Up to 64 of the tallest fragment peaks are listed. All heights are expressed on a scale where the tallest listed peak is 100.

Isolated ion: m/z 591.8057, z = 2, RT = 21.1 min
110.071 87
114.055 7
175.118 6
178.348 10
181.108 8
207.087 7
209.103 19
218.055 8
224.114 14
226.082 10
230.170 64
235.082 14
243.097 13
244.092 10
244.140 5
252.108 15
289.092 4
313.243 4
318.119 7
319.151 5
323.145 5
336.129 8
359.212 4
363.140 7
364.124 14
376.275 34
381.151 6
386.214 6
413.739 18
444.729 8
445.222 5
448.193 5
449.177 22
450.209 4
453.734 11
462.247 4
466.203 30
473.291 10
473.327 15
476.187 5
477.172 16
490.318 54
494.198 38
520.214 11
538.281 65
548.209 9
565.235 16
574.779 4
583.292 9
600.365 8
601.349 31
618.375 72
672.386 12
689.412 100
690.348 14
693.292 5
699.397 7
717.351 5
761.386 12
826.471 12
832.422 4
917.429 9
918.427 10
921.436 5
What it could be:
1) [+42.0106]-AENHAQNK[+229.1629] (prob. 99%)
PTMs: acetylation on the N-terminus and a TMT 6/10/11-plex tag on K8 | Formula: C46[13C]4H80N15[15N]O17 | Monoisotopic mass: 1181.5992 Da | Precursor error: -2.0 ppm | Share of listed intensity explained: 70% | Backbone bonds with an ion: 7 of 7 | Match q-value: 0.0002 | Precursor neutral mass: 1181.597 Da | Residues whose order the peaks leave open: none
Fragment assignments:
imm H	110.071
b1	114.055
int HA-28	181.108
int HA	209.103
int NH-28	224.114
int EN-18	226.082
tag ion	230.170
b2	243.097
int EN	244.092
int NH	252.108
int NHA	323.145
int ENH-18	363.140
y1	376.275
int ENH	381.151
y5^2	413.739
y6-17^2	462.247
a4	466.203
y2-17	473.291
b4-18	476.187
b4-17	477.172
y2	490.318
b4	494.198
b5-17	548.209
b5	565.235
precursor-17^2	583.292
y3-18	600.365
y3-17	601.349
y3	618.375
y4-17	672.386
y4	689.412
b6	693.292
y5	826.471

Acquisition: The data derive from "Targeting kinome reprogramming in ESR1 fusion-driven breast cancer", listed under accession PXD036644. The study's record names Homo sapiens and Mus musculus. Conditions of this sample: material: patient-derived xenograft tumor; clinical group: ER-positive breast cancer; fraction: 04. Protease for the digest: trypsin. Spectra from LTQ Orbitrap, fragmentation method HCD.